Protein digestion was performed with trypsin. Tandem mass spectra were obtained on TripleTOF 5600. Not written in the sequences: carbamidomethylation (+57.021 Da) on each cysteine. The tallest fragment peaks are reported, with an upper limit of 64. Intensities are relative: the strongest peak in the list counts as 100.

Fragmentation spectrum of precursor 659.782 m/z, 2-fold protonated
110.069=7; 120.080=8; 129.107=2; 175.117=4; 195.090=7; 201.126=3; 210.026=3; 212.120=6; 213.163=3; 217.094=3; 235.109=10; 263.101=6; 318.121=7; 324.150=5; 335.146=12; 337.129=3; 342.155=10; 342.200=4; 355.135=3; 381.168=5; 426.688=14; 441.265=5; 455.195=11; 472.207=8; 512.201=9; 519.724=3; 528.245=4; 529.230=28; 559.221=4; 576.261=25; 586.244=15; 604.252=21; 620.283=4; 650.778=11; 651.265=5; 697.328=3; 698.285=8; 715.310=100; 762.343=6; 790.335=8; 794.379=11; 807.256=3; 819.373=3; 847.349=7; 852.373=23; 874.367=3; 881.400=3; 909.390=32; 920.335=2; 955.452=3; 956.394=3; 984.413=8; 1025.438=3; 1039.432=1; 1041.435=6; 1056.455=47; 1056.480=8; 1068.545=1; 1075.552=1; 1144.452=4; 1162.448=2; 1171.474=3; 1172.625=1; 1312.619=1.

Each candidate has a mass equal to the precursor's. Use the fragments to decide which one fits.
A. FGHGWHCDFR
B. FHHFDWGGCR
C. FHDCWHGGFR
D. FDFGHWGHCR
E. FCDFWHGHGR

Choice D, FDFGHWGHCR. In terms of matched b and y ions, the counts are 5 for A, 6 for B, 4 for C, 18 for D and 4 for E.

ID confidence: near certain
Assigned peaks:
110.069: imm. H
120.080: imm. F
175.117: y1
235.109: a2
263.101: b2
318.121: y2-NH3
335.146: y2
342.155: internal FGH
381.168: internal GHW
426.688: y6^2+
455.195: y7^2+
472.207: y3
512.201: y4-NH3
529.230: y4
586.244: y9^2+
604.252: b5
650.778: p-H2O^2+
651.265: p-NH3^2+
698.285: y5-NH3
715.310: y5
790.335: b6
847.349: b7
852.373: y6
909.390: y7
984.413: b8
1039.432: y8-NH3
1056.455: y8
1144.452: b9
1171.474: y9